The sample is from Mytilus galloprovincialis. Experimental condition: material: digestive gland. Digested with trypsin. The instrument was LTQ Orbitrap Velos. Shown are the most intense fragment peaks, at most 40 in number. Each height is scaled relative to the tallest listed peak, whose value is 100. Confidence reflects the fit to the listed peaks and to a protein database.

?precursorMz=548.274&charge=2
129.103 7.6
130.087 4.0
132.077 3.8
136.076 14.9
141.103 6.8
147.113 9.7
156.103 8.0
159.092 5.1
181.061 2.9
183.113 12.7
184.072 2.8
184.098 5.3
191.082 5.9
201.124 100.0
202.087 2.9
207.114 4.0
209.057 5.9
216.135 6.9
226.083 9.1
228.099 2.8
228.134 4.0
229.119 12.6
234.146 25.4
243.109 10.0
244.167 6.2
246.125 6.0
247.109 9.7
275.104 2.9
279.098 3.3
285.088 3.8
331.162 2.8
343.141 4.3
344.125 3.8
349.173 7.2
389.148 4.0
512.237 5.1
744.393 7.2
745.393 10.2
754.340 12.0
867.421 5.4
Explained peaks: [(147.113, "y1"), (234.146, "y2"), (349.173, "y3"), (512.237, "y4"), (754.340, "y6"), (867.421, "y7"), (229.119, "b2"), (129.103, "y1-H2O"), (130.087, "y1-NH3"), (216.135, "y2-H2O"), (331.162, "y3-H2O"), (201.124, "a2"), (228.134, "int. IN"), (243.109, "int. NQ"), (279.098, "int. YD"), (136.076, "immonium Y")]
Likeliest peptide: DLINQYDSK
Est. probability: 99%
PTMs: none
Theoretical neutral mass: 1094.5244 Da
Bonds covered: 6 of 8
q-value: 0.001
Species: Mytilus galloprovincialis
Order taken from the database: D1-L2, N4-Q5